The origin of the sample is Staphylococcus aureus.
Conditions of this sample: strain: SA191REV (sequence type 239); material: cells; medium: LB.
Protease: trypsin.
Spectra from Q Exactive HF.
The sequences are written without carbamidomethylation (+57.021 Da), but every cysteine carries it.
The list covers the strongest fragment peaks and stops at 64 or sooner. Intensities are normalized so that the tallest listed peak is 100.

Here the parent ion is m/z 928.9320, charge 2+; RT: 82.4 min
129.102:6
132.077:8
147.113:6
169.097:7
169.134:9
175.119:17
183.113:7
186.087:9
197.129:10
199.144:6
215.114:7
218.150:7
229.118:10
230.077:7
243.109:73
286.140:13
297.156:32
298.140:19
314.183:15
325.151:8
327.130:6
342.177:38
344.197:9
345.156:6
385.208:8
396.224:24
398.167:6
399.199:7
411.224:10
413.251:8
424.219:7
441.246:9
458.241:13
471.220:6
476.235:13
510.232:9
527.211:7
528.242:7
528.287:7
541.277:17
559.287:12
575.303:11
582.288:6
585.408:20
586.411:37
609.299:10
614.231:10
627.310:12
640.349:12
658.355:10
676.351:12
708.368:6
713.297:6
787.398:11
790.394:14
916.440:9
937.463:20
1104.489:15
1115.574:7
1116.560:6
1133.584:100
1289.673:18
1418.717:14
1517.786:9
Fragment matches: {"y_1": 147.11, "y_9": 1104.49, "b_2": 230.08, "b_3": 327.13, "b_4": 398.17, "b_5": 527.21, "y_1-H2O": 129.10}
Best hit: DNPAELLPEEEEVMNK
Estimated confidence: strong
Mods: none
Formula: C78H125N19O31S
Theoretical neutral mass: 1855.8510 Da
Matched intensity: 6%
Cleavages seen: 6 of 15
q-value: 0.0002
Neutral mass: 1855.849 Da
Stretches of unproven order: D1-N2, P8-N15